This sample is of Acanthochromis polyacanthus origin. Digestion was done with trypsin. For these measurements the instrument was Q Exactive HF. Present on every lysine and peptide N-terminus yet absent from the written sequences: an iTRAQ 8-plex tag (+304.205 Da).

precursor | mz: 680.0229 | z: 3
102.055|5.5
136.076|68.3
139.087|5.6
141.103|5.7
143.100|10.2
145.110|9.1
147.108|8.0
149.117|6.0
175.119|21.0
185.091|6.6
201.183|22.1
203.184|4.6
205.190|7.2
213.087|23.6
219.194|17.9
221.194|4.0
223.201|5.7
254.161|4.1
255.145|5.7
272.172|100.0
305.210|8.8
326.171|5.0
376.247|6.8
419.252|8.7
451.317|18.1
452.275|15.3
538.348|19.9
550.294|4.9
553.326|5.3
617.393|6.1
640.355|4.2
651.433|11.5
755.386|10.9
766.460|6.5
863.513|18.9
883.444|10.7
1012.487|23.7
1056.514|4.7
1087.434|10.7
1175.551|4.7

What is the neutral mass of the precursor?
Multiplying (m/z − 1.00728) by 3 gives a neutral mass of 2037.047 Da.

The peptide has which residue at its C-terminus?
The residue is lysine (K).

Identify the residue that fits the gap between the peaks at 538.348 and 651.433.
The gap comes to 113.085. The residue that fits is leucine or isoleucine (L/I), residue mass 113.084.

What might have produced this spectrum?
FTSDQEYPDLSK
Assignment confidence: confident
Could also be: none close

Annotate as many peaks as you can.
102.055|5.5 immonium E
136.076|68.3 immonium Y
139.087|5.6 ?
141.103|5.7 ?
143.100|10.2 ?
145.110|9.1 ?
147.108|8.0 ?
149.117|6.0 ?
175.119|21.0 ?
185.091|6.6 ?
201.183|22.1 ?
203.184|4.6 ?
205.190|7.2 ?
213.087|23.6 ?
219.194|17.9 ?
221.194|4.0 ?
223.201|5.7 ?
254.161|4.1 ?
255.145|5.7 ?
272.172|100.0 ?
305.210|8.8 intact tag
326.171|5.0 PDL internal
376.247|6.8 ?
419.252|8.7 ?
451.317|18.1 y1
452.275|15.3 b1
538.348|19.9 y2
550.294|4.9 ?
553.326|5.3 b2
617.393|6.1 ?
640.355|4.2 b3
651.433|11.5 y3
755.386|10.9 b4
766.460|6.5 y4
863.513|18.9 y5
883.444|10.7 b5
1012.487|23.7 b6
1056.514|4.7 ?
1087.434|10.7 ?
1175.551|4.7 b7

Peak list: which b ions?
b1, b2, b3, b4, b5, b6 and b7.

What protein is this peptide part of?
creatine kinase (CKB, A0A3Q1GU17), residues 73 to 84; it is shared, with other genes numbering 1.

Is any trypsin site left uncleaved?
Missed cleavages: none.

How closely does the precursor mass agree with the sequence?
Theoretical m/z = 680.0245, thus error = -2.3 ppm.